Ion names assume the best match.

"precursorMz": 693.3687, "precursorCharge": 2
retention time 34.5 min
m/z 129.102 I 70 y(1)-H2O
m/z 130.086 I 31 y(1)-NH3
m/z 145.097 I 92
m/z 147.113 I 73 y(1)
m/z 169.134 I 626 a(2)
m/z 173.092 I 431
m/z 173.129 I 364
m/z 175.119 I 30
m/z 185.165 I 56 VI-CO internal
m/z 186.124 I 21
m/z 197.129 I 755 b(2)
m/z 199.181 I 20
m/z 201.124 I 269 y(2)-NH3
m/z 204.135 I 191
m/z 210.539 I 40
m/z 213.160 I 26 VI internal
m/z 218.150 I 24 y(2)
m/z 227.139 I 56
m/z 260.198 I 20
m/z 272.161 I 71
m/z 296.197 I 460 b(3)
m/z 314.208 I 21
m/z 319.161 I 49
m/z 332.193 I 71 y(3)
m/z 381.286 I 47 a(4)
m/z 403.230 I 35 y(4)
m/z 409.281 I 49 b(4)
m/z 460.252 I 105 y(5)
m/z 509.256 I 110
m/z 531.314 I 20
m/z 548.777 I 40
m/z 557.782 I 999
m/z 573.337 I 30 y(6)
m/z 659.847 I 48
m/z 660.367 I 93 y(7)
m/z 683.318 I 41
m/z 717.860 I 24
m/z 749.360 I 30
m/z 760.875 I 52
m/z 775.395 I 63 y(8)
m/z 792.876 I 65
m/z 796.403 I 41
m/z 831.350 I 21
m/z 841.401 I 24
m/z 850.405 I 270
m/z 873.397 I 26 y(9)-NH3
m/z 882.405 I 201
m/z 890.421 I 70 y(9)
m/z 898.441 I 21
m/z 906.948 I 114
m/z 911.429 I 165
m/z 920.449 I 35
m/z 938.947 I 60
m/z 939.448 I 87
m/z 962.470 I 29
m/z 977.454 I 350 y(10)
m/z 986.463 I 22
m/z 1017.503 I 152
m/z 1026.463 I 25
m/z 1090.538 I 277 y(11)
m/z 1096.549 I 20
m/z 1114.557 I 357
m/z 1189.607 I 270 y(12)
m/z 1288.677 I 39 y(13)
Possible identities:
1. PVVISDDSLGANAK	99%
Mods: none | Formula: C59H100N16O22 | Mass error: +2.2 ppm | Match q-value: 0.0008 | Protein: Slr1276 protein (slr1276, P74188) | Protein positions: 145-158 | Protein's organism: Synechocystis sp. | Peptide ends: one end was not made by the enzyme | Stretches of unproven order: none

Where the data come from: The sample comes from Synechocystis sp. PCC 6803 substr. GT-I. The sample: strain: PCC 6803 substrain GT-I; material: cells; medium: BG-11; setting: turbidostat photobioreactor, artificial day-night light regime, 7% CO2. The digesting enzyme was trypsin. Instrument: Q Exactive HF (fragmentation by HCD).